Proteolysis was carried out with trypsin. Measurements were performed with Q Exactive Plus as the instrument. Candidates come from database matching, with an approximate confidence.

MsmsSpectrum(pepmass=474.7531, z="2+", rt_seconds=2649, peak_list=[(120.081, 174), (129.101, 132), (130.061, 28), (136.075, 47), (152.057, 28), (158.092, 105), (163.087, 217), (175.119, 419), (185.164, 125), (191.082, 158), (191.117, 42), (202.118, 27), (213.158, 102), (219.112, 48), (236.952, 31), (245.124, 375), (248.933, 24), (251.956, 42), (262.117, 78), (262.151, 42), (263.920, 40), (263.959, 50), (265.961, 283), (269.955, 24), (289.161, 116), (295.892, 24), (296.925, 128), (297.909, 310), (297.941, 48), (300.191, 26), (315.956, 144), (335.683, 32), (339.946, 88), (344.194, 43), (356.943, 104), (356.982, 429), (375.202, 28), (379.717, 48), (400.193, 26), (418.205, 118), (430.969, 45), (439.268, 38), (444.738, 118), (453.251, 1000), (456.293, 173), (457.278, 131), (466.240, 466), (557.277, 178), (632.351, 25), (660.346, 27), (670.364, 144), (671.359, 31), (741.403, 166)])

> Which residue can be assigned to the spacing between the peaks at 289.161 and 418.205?
With a residue mass of 129.043, glutamate (E) matches the gap of 129.044.

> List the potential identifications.
(carb)-FAIREGGR, high, 90%

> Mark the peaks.
imm F 120.081
y1-NH3 158.092
a1 163.087
y1 175.119
b1 191.082
b2 262.117
y3 289.161
y6-NH3++ 335.683
y6++ 344.194
b3 375.202
y7++ 379.717
y4-H2O 400.193
y4 418.205
parent-NH3++ 466.240
y5-NH3 557.277
a5 632.351
b5 660.346
y6-NH3 670.364
y7-NH3 741.403

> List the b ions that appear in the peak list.
b1, b2, b3 and b5.